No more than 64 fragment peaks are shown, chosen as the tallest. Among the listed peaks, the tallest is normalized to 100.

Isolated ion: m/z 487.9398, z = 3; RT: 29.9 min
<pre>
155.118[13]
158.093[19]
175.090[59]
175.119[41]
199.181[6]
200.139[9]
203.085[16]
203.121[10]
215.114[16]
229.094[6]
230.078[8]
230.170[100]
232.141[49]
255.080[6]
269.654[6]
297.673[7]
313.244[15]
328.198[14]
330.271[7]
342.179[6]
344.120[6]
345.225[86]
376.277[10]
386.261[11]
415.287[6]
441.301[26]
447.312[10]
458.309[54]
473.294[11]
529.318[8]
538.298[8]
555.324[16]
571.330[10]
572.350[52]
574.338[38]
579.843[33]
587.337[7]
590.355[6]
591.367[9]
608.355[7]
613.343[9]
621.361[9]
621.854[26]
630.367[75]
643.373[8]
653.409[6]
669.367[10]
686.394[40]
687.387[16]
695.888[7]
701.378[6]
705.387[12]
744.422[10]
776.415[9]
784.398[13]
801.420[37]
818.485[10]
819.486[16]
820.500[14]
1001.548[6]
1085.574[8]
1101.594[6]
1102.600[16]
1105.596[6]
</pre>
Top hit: AMTK[+229.1629]DNNLLGR
Match probability: 99%
Not ruled out: none in contention
Mods: a TMT 6/10/11-plex tag on K4
Calculated monoisotopic mass: 1460.7972 Da
Share of listed intensity explained: 74%
Cleavages seen: 10 of 10
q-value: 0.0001
Assigned peaks:
- y1, 175.119
- y2, 232.141
- y3, 345.225
- y4, 458.309
- y5, 572.350
- y6, 686.394
- y7, 801.420
- y8^2+, 579.843
- y9^2+, 630.367
- y10^2+, 695.888
- b2, 203.085
- b5, 776.415
- y1-NH3, 158.093
- y2-NH3, 215.114
- y3-NH3, 328.198
- y5-NH3, 555.324
- y6-NH3, 669.367
- y7-NH3, 784.398
- y8-NH3^2+, 571.330
- y9-H2O^2+, 621.361
- y9-NH3^2+, 621.854
- a2, 175.090
- internal NN, 229.094
- internal DN, 230.078
- internal NNL, 342.179
- internal DNN, 344.120
- internal K[+229.1629]D, 473.294
- internal TK[+229.1629]D, 574.338
- internal K[+229.1629]DN, 587.337
- internal MTK[+229.1629], 590.355
- internal K[+229.1629]DNN, 701.378
- cleaved tag, 230.170

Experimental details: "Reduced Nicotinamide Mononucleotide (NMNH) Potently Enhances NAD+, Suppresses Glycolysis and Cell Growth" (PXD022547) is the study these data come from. organism=Homo sapiens. Sample conditions: material: cultured cells. The peptides result from digestion with trypsin. Instrument = Orbitrap Fusion Lumos; fragmentation = HCD.